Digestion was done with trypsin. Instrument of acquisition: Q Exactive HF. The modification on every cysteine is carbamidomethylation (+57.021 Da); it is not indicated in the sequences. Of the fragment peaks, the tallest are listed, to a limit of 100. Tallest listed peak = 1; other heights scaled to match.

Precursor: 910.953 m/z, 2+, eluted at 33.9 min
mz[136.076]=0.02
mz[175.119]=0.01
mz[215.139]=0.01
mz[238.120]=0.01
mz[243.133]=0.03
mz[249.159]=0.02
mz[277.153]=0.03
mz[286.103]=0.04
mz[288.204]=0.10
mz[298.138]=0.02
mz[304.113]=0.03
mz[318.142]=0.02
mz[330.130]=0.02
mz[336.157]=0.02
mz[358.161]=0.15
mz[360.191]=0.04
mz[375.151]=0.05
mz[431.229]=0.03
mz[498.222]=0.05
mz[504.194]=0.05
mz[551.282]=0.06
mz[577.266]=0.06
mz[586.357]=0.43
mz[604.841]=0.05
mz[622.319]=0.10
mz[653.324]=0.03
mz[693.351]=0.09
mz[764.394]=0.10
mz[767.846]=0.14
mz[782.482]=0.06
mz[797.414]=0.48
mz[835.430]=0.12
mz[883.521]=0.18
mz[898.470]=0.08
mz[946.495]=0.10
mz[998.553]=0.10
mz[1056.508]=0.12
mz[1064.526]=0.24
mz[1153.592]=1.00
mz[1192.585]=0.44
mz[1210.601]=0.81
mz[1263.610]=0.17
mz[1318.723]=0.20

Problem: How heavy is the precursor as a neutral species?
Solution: The m/z less the proton mass (1.00728), all multiplied by 2, is 1819.891 Da.

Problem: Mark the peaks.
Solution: 551.282 y4, 622.319 y5, 693.351 y6, 764.394 y7, 835.430 y8, 1064.526 y10, 1192.585 y11, 1263.610 y12, 243.133 b2, 358.161 b3, 277.153 y2-17, 215.139 a2

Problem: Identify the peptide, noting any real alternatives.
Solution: {"IEDLSAQTQAAAAEQFK": 0.99}

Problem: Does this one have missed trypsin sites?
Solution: No site was missed.

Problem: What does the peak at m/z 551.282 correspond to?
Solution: Peak m/z 551.282 -> y4: the last 4 residues (EQFK), charge 1+.